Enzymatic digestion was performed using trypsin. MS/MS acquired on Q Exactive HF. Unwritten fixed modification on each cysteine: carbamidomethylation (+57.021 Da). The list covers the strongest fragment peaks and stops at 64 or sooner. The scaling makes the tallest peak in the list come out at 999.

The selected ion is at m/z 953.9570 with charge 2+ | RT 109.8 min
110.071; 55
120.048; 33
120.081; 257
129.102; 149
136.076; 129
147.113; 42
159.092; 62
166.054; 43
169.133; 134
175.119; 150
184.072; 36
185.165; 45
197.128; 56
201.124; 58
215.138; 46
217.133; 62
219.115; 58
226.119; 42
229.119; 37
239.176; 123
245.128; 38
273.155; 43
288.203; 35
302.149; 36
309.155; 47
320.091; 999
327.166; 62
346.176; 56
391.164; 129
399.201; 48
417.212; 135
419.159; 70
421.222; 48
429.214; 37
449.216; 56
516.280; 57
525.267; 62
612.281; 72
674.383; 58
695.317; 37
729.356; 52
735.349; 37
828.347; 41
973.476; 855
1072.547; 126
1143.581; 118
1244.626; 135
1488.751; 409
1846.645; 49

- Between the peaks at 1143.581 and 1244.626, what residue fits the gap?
  Taking the difference yields 101.045, in agreement with threonine (T), residue mass 101.048.

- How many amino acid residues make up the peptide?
  The peptide has 17 residues.

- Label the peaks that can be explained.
  147.113 -> y1 | 525.267 -> y4 | 729.356 -> y6 | 973.476 -> y8 | 1072.547 -> y9 | 1143.581 -> y10 | 1244.626 -> y11 | 1488.751 -> y13 | 320.091 -> b3 | 419.159 -> b4 | 129.102 -> y1-18 | 391.164 -> a4 | 169.133 -> internal-VP-28 | 197.128 -> internal-VP | 217.133 -> internal-PF-28 | 245.128 -> internal-PF | 302.149 -> internal-PFG | 346.176 -> internal-PFT | 417.212 -> internal-PFTA | 449.216 -> internal-PFGF | 516.280 -> internal-PFTAV | 612.281 -> internal-PFGFY | 120.081 -> imm F | 136.076 -> imm Y

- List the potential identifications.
  GDM(ox)VPFTAVPFGFYTNK
Confidence: 99%

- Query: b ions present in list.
  b3 and b4.

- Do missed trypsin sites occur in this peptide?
  None.

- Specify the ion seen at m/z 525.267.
  m/z 525.267 = y4; the last 4 residues (YTNK), charge 1+.